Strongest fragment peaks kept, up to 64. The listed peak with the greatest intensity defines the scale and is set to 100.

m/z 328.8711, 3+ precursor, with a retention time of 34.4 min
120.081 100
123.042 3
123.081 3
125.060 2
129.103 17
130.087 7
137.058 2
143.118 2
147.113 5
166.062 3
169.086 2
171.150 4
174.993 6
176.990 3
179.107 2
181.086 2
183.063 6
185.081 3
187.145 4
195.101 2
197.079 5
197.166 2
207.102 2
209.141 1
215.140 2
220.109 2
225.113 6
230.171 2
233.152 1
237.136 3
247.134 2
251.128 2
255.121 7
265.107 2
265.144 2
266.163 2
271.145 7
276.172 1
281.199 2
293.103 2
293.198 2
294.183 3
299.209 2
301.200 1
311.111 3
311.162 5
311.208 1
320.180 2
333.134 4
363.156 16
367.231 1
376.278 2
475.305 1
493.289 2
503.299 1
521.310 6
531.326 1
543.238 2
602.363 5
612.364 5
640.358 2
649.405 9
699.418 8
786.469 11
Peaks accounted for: y1 +K (147.113), y2 +F (294.183), y6 (649.405), y7 +H (786.469), y1-18 (129.103), y1-17 (130.087), y2-18 (276.172), a2 (171.150), internal-VH-28 (209.141), internal-VH (237.136), internal-HK (266.163), immonium F (120.081)
Sequences that fit:
#1 VVHKGGLFK | 99%
Mods: none
Theoretical neutral mass: 983.5916 Da
Share of listed intensity explained: 50%
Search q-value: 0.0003
Protein: Coiled-coil and C2 domain-containing protein 1A (CC2D1A, Q6P1N0)
Species: Homo sapiens

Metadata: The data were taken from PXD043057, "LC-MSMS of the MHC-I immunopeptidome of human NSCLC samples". Material from Homo sapiens was analysed. The spectra come from peptides that were not subjected to protease digestion. Data acquired on orbitrap.